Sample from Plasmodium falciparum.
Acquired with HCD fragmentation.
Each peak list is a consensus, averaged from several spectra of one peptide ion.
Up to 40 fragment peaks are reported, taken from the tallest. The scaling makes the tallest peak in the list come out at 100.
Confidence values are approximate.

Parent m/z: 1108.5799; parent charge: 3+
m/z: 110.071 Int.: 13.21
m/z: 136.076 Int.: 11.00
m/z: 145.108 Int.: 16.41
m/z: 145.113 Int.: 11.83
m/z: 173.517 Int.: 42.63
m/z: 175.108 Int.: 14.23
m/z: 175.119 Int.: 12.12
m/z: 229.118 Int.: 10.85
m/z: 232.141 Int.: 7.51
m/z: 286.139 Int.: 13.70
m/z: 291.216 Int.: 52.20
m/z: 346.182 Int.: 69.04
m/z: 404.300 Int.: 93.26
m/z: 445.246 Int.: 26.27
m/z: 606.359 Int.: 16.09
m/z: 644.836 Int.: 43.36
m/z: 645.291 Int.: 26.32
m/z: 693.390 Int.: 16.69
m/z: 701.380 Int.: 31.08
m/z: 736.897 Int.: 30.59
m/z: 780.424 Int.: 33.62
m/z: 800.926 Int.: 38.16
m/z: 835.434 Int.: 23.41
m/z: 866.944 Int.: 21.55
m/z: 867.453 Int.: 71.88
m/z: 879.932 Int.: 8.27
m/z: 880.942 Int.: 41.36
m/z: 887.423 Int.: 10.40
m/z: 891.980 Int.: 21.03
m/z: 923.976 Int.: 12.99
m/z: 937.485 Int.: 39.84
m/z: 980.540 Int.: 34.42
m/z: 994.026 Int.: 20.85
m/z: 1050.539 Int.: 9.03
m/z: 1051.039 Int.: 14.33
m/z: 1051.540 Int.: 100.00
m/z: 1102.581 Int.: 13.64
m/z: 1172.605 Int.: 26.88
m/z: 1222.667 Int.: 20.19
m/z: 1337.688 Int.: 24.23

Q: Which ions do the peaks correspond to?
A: y1+ 291.216; y2+ 404.300; y4+ 606.359; y5+ 693.390; y6+ 780.424; y7+ 867.453; y8+ 980.540; y10+ 1222.667; y11+ 1337.688; b1+ 232.141; b2+ 346.182; b5+ 645.291; b7+ 887.423; b9++ 644.836; b10++ 701.380; b11++ 736.897; b12++ 800.926; b13++ 880.942; b14++ 937.485; b15++ 994.026; b16++ 1051.540; b18++ 1172.605; precursor-H2O+++ 1102.581; internal DL 229.118; whole tag 145.108

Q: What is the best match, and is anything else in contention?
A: {"[iTRAQ4plex]-SNPSDLEK[iTRAQ4plex]EIAQC[Carbamidomethyl]LLDIELSSSSDIK[iTRAQ4plex]": "99%"}

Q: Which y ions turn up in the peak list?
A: y1, y2, y4, y5, y6, y7, y8, y10 and y11.

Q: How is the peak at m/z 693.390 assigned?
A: The peak at m/z 693.390 is assigned to y5+, which represents the last 5 residues (SSDIK), charge 1+.

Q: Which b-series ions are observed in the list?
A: b1, b2, b5, b7, b9, b10, b11, b12, b13, b14, b15, b16 and b18.